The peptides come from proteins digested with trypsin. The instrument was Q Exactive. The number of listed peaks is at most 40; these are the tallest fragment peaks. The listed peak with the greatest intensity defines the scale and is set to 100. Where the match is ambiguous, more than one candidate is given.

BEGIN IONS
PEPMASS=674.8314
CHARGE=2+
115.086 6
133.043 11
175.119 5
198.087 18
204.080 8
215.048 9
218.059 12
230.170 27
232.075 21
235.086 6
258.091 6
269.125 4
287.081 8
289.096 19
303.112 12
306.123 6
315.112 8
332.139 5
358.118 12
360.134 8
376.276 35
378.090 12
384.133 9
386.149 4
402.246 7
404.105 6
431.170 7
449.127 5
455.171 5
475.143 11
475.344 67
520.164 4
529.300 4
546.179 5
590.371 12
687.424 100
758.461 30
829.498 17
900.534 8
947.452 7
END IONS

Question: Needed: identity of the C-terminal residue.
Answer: Lysine, i.e. K.

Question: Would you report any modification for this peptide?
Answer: Yes, record carbamidomethylation on C2, carbamidomethylation on C4 and a TMT 6/10/11-plex tag on K11.

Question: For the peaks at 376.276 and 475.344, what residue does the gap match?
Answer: Delta = 99.068; match: valine (V) (residue mass 99.068).

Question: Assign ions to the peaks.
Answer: 687.424 = y4 | 475.344 = y2 | 376.276 = y1 | 758.461 = y5 | 230.170 = tag ion | 232.075 = b2 | 289.096 = b3 | 829.498 = y6 | 303.112 = int. C(+57.02)AA | 378.090 = int. C(+57.02)GC(+57.02) | 218.059 = int. C(+57.02)G | 590.371 = y3 | 133.043 = imm C(cam) | 360.134 = int. GC(+57.02)AA | 900.534 = y7 | 204.080 = a2 | 449.127 = b4 | 520.164 = b5

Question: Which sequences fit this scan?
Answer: AC(+57.02)GC(+57.02)AAAPDVK(+229.16)
Match probability: 99%

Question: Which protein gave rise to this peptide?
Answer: Tenascin (TNC, P24821), residues 110 to 120.

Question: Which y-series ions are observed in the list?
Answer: y1, y2, y3, y4, y5, y6 and y7.